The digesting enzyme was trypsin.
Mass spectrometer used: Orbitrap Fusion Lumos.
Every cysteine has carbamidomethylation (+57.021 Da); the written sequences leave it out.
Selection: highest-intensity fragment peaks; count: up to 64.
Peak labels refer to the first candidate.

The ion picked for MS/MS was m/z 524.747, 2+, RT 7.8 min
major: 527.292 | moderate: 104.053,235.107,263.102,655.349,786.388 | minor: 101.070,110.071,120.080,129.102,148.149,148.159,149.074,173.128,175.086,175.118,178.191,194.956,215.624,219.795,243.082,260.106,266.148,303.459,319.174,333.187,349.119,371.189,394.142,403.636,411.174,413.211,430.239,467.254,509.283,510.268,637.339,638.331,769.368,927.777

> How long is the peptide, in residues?
It contains 9 residues.

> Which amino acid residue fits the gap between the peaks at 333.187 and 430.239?
The separation is 97.052, consistent with proline (P) at residue mass 97.053.

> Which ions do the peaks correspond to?
* 175.118 = y1+
* 333.187 = y3+
* 430.239 = y4+
* 215.624 = y4++
* 527.292 = y5+
* 655.349 = y6+
* 786.388 = y7+
* 263.102 = b2+
* 394.142 = b3+
* 413.211 = y4-NH3+
* 509.283 = y5-H2O+
* 510.268 = y5-NH3+
* 637.339 = y6-H2O+
* 319.174 = y6-H2O++
* 769.368 = y7-NH3+
* 235.107 = a2+
* 260.106 = internal MQ
* 266.148 = internal PPA
* 101.070 = immonium Q
* 104.053 = immonium M
* 120.080 = immonium F

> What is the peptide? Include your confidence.
DFMQPPASR (99%)

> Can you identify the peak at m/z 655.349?
m/z 655.349 is labelled y6+, which refers to the last 6 residues (QPPASR), charge 1+.

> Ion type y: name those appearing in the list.
y1, y3, y4, y5, y6 and y7.